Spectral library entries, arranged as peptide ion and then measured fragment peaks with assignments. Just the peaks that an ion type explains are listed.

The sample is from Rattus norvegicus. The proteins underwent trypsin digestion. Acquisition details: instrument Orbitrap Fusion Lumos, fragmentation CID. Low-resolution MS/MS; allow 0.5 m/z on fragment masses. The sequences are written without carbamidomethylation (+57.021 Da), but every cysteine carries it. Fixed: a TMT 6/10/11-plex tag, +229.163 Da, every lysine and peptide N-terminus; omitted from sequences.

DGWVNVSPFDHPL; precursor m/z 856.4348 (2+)
-----
m/z: 588.30 | I: 13 b3
m/z: 725.39 | I: 23 y6
m/z: 742.42 | I: 100 b11^2+
m/z: 783.49 | I: 18 b5-H2O
m/z: 790.92 | I: 27 b12^2+
m/z: 801.31 | I: 31 b5
m/z: 812.34 | I: 25 y7
m/z: 847.45 | I: 72 precursor-H2O^2+
m/z: 900.56 | I: 32 b6
m/z: 987.53 | I: 70 b7
m/z: 1231.65 | I: 13 b9
m/z: 1346.73 | I: 77 b10
m/z: 1483.72 | I: 26 b11
-----
Certainty: 0.99

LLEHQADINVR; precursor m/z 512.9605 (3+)
-----
m/z: 361.75 | I: 32 b4^2+
m/z: 388.19 | I: 9 y3
m/z: 408.27 | I: 4 y7^2+
m/z: 425.77 | I: 90 b5^2+
m/z: 461.24 | I: 21 b6^2+
m/z: 476.86 | I: 11 y8^2+
m/z: 501.24 | I: 30 y4
m/z: 502.30 | I: 5 y4 isotope
m/z: 507.28 | I: 100 precursor-H2O^3+
m/z: 585.35 | I: 28 b3
m/z: 586.26 | I: 6 b3 isotope
m/z: 616.32 | I: 29 y5
m/z: 632.42 | I: 6 b9^2+
m/z: 687.29 | I: 60 y6
m/z: 688.33 | I: 13 y6 isotope
m/z: 722.43 | I: 38 b4
m/z: 723.41 | I: 8 b4 isotope
m/z: 815.42 | I: 17 y7
m/z: 816.41 | I: 4 y7 isotope
-----
Certainty: 0.99

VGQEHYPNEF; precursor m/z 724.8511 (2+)
-----
m/z: 472.20 | I: 7 b6^2+
m/z: 489.17 | I: 6 y4-NH3
m/z: 506.15 | I: 44 y4
m/z: 577.81 | I: 9 b8^2+
m/z: 642.35 | I: 47 b9^2+
m/z: 643.29 | I: 11 b4
m/z: 651.24 | I: 4 y5-H2O
m/z: 669.35 | I: 22 y5
m/z: 715.62 | I: 17 precursor-H2O^2+
m/z: 780.42 | I: 29 b5
m/z: 806.37 | I: 3 y6
m/z: 915.42 | I: 9 a6
m/z: 943.46 | I: 100 b6
m/z: 944.31 | I: 5 b6 isotope
-----
Certainty: 0.99